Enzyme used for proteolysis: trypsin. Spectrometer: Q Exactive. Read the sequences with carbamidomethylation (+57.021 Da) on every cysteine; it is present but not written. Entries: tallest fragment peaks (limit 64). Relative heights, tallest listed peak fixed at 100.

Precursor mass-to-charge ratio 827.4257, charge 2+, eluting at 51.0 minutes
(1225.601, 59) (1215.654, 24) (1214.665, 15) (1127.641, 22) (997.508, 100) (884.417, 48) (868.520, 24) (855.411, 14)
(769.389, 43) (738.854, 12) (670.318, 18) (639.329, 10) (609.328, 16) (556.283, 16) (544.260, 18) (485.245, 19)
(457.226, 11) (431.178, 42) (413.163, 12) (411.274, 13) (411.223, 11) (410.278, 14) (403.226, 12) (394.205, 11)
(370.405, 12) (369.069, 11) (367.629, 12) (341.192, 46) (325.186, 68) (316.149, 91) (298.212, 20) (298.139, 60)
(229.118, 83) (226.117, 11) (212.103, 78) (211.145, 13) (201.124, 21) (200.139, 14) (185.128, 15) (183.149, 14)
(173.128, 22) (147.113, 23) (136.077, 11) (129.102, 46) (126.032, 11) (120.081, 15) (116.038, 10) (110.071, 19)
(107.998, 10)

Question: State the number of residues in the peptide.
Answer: Peptide length = 16 residues.

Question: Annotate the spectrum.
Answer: {"y1 +K": 147.11, "y3 +HG": 341.19, "y5 +GS": 485.25, "y6 +A": 556.28, "y7 +N": 670.32, "y8 +V": 769.39, "y9 +D": 884.42, "y10 +L": 997.51, "y12 +DI": 1225.60, "b2 +ID": 229.12, "b3 +S": 316.15, "b5 +ID": 544.26, "y1-H2O": 129.10, "b3-H2O": 298.14, "b4-H2O": 411.22, "b6-H2O": 639.33, "a2": 201.12, "int(DSID)": 431.18, "int(DILD)": 457.23, "immonium H": 110.07}

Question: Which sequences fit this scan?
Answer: IDSIDILDVNAGSHGK - very high

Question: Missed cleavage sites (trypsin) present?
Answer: No site was missed.

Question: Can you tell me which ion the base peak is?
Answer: m/z 997.508: y10, the last 10 residues (LDVNAGSHGK), charge 1+.

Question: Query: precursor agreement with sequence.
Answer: That is an error of -0.1 ppm, since the calculated m/z is 827.4258.